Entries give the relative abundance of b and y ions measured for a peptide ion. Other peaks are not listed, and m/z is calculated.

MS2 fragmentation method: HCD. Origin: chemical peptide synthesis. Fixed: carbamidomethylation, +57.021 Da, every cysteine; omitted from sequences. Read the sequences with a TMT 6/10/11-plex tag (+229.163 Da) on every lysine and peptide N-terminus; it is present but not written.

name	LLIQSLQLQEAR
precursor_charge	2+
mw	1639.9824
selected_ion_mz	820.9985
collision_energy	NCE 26
#mz,Int.,label
175.119,31,y1+
246.156,83,y2+
343.254,100,b1+
375.199,13,y3+
456.338,92,b2+
503.257,14,y4+
569.422,80,b3+
616.341,14,y5+
697.481,41,b4+
744.400,21,y6+
784.513,20,b5+
857.484,13,y7+
897.597,18,b6+
944.516,35,y8+
1025.656,20,b7+
1072.575,50,y9+
1138.740,15,b8+
1185.659,41,y10+
1298.743,47,y11+
1395.841,27,b10+
1466.878,9,b11+

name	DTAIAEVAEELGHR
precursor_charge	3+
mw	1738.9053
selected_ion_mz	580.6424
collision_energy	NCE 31
#mz,Int.,label
175.119,16,y1+
241.645,3,y4++
306.167,3,y5++
312.178,9,y2+
345.197,1,b1+
369.199,44,y3+
370.688,7,y6++
406.206,25,y7++
446.245,3,b2+
455.741,17,y8++
482.283,33,y4+
517.282,52,b3+
520.262,7,y9++
555.781,7,y10++
611.326,41,y5+
612.323,12,y11++
630.366,79,b4+
701.403,58,b5+
740.369,56,y6+
783.404,2,b13++
811.406,85,y7+
830.446,100,b6+
910.474,21,y8+
929.514,13,b7+
1000.551,5,b8+
1039.517,7,y9+
1110.554,5,y10+
1129.594,1,b9+
1258.636,1,b10+

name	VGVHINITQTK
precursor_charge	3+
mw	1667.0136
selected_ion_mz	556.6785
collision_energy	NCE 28
#mz,Int.,label
311.697,60,b4++
368.239,18,b5++
376.276,17,y1+
386.260,4,b2+
425.261,100,b6++
477.323,32,y2+
481.803,36,b7++
485.328,24,b3+
523.824,20,y7++
532.327,12,b8++
596.356,4,b9++
605.382,38,y3+
622.387,31,b4+
706.430,60,y4+
735.471,6,b5+
819.514,11,y5+
849.514,3,b6+
933.557,11,y6+
1046.641,1,y7+

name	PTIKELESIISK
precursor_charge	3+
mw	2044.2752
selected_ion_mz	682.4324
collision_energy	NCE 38
#mz,Int.,label
376.276,94,y1+
463.308,73,y2+
514.331,84,b5++
570.873,30,b6++
576.392,74,y3+
635.395,100,b7++
678.911,80,b8++
689.476,31,y4+
735.453,56,b9++
752.971,23,y9++
776.508,55,y5+
791.995,35,b10++
835.511,15,b11++
905.551,32,y6+
1018.635,16,y7+

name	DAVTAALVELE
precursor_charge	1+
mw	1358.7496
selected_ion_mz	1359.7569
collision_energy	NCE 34
#mz,Int.,label
345.197,14,b1+
416.234,26,b2+
515.303,37,b3+
616.350,34,b4+
687.387,52,b5+
758.425,100,b6+
871.509,65,b7+
970.577,30,b8+
1099.620,25,b9+
1212.704,4,b10+